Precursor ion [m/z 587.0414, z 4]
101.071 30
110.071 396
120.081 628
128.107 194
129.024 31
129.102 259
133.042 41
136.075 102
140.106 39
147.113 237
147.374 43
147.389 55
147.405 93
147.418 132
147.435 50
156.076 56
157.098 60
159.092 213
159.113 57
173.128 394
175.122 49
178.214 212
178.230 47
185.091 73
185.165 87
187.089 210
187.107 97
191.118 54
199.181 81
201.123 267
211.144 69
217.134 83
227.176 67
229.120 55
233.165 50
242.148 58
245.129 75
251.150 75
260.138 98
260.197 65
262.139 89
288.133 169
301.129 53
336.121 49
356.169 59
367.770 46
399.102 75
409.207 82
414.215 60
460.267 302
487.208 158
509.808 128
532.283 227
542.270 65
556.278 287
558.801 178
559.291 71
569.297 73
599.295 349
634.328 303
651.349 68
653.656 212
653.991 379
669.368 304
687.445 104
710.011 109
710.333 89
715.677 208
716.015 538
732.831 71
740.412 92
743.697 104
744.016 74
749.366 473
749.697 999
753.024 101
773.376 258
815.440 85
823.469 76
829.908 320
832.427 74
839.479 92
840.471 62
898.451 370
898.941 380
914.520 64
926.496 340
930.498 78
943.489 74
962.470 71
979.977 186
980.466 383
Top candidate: VTWYHLYDGFHGSIIFFDK
Est. probability: 0.99
Could also be: -
Modified residues: none
Error: +2.0 ppm
Explained intensity: 66%
Backbone bonds with an ion: 14 of 18
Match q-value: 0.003
Neutral mass: 2344.136 Da
What each peak is: 110.071 [immonium H]; 120.081 [immonium F]; 129.102 [y1-H2O]; 136.075 [immonium Y]; 147.113 [y1]; 159.092 [immonium W]; 173.128 [a2]; 199.181 [internal II-CO]; 201.123 [b2]; 227.176 [internal II]; 251.150 [internal HL]; 260.138 [internal TW-CO]; 262.139 [y2]; 288.133 [internal TW]; 301.129 [internal YH]; 336.121 [internal YDG]; 409.207 [y3]; 414.215 [internal YHL]; 487.208 [internal WYH]; 532.283 [y9^2]; 556.278 [y4]; 599.295 [y15^3]; 634.328 [y11^2]; 651.349 [y5-H2O]; 653.656 [y16^3]; 653.991 [y16^3+i]; 669.368 [y5]; 710.333 [b11^2]; 715.677 [y17^3]; 749.366 [y18^3]; 749.697 [y18^3+i]; 773.376 [y13^2]; 829.908 [y14^2]; 898.451 [y15^2]; 898.941 [y15^2+i]; 926.496 [y8]; 979.977 [y16^2]; 980.466 [y16^2+i]

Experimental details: Fragmentation was carried out by HCD, with Orbitrap Fusion ETD as the instrument. Origin: chemical peptide synthesis.